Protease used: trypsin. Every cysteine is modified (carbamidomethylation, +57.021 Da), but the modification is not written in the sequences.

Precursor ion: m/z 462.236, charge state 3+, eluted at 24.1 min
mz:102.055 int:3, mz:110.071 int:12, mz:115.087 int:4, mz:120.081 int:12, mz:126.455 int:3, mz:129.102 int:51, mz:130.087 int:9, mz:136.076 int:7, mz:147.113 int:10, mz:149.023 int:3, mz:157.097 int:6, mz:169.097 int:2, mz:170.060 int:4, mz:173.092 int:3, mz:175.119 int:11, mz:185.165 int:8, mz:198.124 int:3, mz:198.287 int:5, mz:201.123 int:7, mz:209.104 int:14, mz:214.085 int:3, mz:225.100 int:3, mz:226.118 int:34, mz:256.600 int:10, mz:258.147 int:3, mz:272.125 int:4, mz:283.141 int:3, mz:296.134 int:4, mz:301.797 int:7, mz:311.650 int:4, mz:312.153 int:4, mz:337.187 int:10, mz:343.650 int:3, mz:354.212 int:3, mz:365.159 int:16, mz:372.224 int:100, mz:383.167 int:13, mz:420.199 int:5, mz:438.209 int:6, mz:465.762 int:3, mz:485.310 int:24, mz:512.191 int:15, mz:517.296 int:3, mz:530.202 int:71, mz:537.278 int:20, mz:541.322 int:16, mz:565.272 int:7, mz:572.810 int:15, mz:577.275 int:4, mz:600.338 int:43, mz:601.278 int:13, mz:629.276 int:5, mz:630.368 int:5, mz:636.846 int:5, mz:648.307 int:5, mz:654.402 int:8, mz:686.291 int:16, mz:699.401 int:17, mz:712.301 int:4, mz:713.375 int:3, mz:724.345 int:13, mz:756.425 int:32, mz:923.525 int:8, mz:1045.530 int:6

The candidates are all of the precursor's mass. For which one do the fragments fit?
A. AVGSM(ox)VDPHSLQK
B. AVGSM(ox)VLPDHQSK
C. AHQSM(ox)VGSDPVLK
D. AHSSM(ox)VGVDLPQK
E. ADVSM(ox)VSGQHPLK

D - AHSSM(ox)VGVDLPQK.

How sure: firm, 99%
Fragment matches:
- 110.071: immonium H
- 129.102: y1-H2O
- 130.087: y1-NH3
- 147.113: y1
- 157.097: internal VG
- 198.124: internal PQ-CO
- 209.104: b2
- 225.100: internal HS
- 226.118: internal PQ
- 256.600: b5-H2O++
- 258.147: y2-NH3
- 272.125: internal GVD
- 296.134: b3
- 343.650: b7++
- 354.212: y3-H2O
- 365.159: b4-H2O
- 372.224: y3
- 383.167: b4
- 485.310: y4
- 512.191: b5-H2O
- 530.202: b5
- 565.272: b6-CH4SO
- 600.338: y5
- 601.278: a6
- 629.276: b6
- 686.291: b7
- 699.401: y6
- 756.425: y7